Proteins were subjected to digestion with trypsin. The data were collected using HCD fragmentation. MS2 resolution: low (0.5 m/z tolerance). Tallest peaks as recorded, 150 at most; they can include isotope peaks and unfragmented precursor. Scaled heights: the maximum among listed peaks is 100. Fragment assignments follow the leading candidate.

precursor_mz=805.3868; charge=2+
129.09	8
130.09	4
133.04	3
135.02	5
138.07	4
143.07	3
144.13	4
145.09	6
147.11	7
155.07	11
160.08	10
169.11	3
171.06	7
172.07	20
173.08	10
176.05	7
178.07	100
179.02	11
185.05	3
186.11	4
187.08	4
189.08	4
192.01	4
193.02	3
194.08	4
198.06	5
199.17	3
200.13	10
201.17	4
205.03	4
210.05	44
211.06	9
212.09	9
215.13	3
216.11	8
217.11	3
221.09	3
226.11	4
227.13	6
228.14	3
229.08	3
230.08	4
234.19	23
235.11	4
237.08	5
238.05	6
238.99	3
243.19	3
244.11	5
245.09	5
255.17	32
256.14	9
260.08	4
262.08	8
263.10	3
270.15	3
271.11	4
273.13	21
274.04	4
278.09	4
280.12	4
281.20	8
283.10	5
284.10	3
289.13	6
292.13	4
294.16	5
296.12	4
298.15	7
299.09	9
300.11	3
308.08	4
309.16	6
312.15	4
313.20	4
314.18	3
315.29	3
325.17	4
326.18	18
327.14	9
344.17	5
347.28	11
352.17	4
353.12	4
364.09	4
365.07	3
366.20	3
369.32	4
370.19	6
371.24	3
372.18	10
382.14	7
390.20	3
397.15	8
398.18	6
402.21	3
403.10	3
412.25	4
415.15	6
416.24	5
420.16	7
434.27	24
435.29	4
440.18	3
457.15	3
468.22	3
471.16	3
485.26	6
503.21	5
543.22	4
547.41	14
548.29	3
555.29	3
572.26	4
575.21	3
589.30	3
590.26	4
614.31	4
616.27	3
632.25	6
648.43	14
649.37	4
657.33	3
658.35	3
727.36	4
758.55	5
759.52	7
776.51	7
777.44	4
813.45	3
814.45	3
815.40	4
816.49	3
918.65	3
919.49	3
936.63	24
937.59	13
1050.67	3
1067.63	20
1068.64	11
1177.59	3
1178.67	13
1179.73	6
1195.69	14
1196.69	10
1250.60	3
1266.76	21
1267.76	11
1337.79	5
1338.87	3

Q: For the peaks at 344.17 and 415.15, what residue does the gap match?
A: A difference of 70.98 is observed; it matches alanine (A), residue mass 71.04.

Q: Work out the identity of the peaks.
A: 129.09 y1-H2O+, 144.13 a2+, 147.11 y1+, 155.07 b2-NH3+, 172.07 b2+, 234.19 y2+, 255.17 b3-H2O+, 273.13 b3+, 326.18 b4-H2O+, 344.17 b4+, 347.28 y3+, 397.15 b5-H2O+, 415.15 b5+, 434.27 y4+, 435.29 y4+ M+1, 543.22 b6+, 547.41 y5+, 548.29 y5+ M+1, 648.43 y6+, 649.37 y6+ M+1, 657.33 b7-NH3+, 776.51 y7+, 777.44 y7+ M+1, 919.49 y8-NH3+, 936.63 y8+, 937.59 y8+ M+1, 1067.63 y9+, 1068.64 y9+ M+1, 1177.59 y10-H2O+, 1178.67 y10-NH3+, 1179.73 y10-NH3+ M+1, 1195.69 y10+, 1196.69 y10+ M+1, 1266.76 y11+, 1267.76 y11+ M+1, 1337.79 y12+, 1338.87 y12+ M+1

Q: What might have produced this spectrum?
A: GNTAAQMC[+57.0215]QTLSLSK
Confidence: firm, 99%

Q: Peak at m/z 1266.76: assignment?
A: m/z: 1266.76 | Ion: y11+ | Description: the last 11 residues (AQMCQTLSLSK), charge 1+

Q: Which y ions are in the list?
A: y1, y2, y3, y4, y5, y6, y7, y8, y9, y10, y11 and y12.

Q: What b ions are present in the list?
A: b2, b3, b4, b5 and b6.